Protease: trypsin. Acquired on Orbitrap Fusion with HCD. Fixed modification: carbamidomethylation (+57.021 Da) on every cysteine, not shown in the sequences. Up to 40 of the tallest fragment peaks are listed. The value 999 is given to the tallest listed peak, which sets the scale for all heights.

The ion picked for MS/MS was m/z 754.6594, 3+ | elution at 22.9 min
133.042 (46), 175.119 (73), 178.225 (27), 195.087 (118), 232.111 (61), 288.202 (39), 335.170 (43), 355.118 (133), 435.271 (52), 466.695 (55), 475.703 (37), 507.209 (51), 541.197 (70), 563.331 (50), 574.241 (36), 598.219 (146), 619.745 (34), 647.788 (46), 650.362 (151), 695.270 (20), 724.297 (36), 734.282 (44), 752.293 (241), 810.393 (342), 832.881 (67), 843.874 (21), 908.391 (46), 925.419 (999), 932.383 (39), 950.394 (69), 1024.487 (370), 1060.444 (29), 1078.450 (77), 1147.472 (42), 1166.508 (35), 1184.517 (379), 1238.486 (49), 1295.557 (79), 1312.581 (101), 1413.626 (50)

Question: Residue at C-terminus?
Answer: It is arginine (R).

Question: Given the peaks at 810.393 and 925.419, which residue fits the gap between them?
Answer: Delta = 115.026; match: asparagine (N) with deamidation (residue mass 115.027).

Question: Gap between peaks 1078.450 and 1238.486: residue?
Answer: With a residue mass of 160.031, cysteine (C) with carbamidomethylation matches the gap of 160.036.

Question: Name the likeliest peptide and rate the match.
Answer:
  GHCWGPGPTQCVN(deam)CSQFLR: 0.99

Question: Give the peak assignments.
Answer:
mz,ion
133.04,imm. C(cam)
175.12,y1
195.09,b2
288.20,y2
355.12,b3
435.27,y3
466.70,b9-H2O²⁺
475.70,b9²⁺
541.20,b4
563.33,y4
598.22,b5
619.75,b11²⁺
647.79,y10-H2O²⁺
650.36,y5
695.27,b6
724.30,a7
734.28,b7-H2O
752.29,b7
810.39,y6
832.88,y14²⁺
908.39,y7-NH3
925.42,y7
932.38,b9-H2O
950.39,b9
1024.49,y8
1060.44,b10-H2O
1078.45,b10
1166.51,y9-H2O
1184.52,y9
1238.49,b11
1295.56,y10-NH3
1312.58,y10
1413.63,y11